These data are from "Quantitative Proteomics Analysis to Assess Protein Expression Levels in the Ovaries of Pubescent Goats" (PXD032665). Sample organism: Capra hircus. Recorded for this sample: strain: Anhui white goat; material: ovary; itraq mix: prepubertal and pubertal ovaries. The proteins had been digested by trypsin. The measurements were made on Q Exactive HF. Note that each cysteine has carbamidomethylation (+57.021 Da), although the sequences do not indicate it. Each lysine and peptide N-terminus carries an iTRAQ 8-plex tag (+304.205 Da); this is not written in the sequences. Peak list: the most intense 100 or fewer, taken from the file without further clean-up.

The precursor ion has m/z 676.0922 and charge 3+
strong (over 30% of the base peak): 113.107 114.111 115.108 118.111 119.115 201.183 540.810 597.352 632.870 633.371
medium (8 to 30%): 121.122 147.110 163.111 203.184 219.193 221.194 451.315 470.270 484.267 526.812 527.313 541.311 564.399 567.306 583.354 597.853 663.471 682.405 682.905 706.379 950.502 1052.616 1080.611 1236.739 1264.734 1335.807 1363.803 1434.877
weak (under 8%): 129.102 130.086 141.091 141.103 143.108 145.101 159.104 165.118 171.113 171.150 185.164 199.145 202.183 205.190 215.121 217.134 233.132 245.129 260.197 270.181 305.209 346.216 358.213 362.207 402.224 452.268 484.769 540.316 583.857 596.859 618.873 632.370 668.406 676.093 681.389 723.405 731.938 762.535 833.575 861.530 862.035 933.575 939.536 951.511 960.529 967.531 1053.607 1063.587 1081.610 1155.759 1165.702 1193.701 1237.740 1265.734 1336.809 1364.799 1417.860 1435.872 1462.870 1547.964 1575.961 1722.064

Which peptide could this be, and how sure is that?
FDRPFLIAVVLK
Probability correct: 0.99
Lower-ranked matches: -

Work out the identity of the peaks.
113.107 = reporter ion, 114.111 = reporter ion, 115.108 = reporter ion, 118.111 = reporter ion, 119.115 = reporter ion, 121.122 = reporter ion, 171.113 = AV internal, 171.150 = VV-CO internal, 199.145 = VV internal, 217.134 = PF-CO internal, 245.129 = PF internal, 270.181 = AVV internal, 305.209 = cleaved tag, 358.213 = PFL internal, 362.207 = b3++, 402.224 = b4-NH3++, 451.315 = y1, 484.267 = b5++, 484.769 = b5++ 13C, 540.810 = b6++, 541.311 = b6++ 13C, 564.399 = y2, 567.306 = b2, 597.352 = b7++, 597.853 = b7++ 13C, 632.870 = b8++, 633.371 = b8++ 13C, 663.471 = y3, 676.093 = precursor+++, 682.405 = b9++, 682.905 = b9++ 13C, 706.379 = b3-NH3, 723.405 = b3, 731.938 = b10++, 762.535 = y4, 833.575 = y5, 939.536 = a5, 950.502 = b5-NH3, 951.511 = b5-NH3 13C, 967.531 = b5, 1052.616 = a6, 1063.587 = b6-NH3, 1080.611 = b6, 1081.610 = b6 13C, 1165.702 = a7, 1193.701 = b7, 1236.739 = a8, 1237.740 = a8 13C, 1264.734 = b8, 1265.734 = b8 13C, 1335.807 = a9, 1336.809 = a9 13C, 1363.803 = b9, 1364.799 = b9 13C, 1434.877 = a10, 1435.872 = a10 13C, 1462.870 = b10, 1547.964 = a11, 1575.961 = b11

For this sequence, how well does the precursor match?
The calculated m/z equals 676.0940; accordingly, the error equals -2.6 ppm.

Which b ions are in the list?
b2, b3, b5, b6, b7, b8, b9, b10 and b11.

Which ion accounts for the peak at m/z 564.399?
The peak at m/z 564.399 is y2: the last 2 residues (LK), charge 1+.

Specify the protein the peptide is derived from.
Serpin domain-containing protein (LOC102174166, A0A452EWZ3), residues 472 to 483.